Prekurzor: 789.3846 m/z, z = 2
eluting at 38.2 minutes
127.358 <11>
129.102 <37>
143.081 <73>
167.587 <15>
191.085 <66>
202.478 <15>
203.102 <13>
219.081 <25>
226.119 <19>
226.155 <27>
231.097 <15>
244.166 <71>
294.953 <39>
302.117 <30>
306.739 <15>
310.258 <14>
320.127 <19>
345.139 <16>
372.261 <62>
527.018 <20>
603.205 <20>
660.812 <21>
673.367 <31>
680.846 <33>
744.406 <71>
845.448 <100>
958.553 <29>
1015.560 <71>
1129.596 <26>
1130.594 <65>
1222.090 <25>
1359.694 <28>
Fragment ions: 244.166: y2 +PK | 372.261: y3 +K | 673.367: y5 +WD | 744.406: y6 +A | 845.448: y7 +T | 1015.560: y9 +GL | 1129.596: y10 +N | 1359.694: y12 +TE | 219.081: b2 +SM | 320.127: b3 +T | 129.102: y1-H2O | 226.155: y2-H2O | 302.117: b3-H2O | 603.205: b6-NH3 | 191.085: a2 | 203.102: int. TE-CO | 231.097: int. TE | 345.139: int. TEN
Possible sequences:
* SMTENGLTAWDKPK, probability 99%
Chemical formula: C68H108N18O23S; Calculated monoisotopic mass: 1576.7555 Da; Mass error: -0.6 ppm; Bonds covered: 9 of 13; Organism: Homo sapiens; Precursor neutral mass: 1576.755 Da

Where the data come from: The sample is from Homo sapiens. Fragment ions were generated by HCD.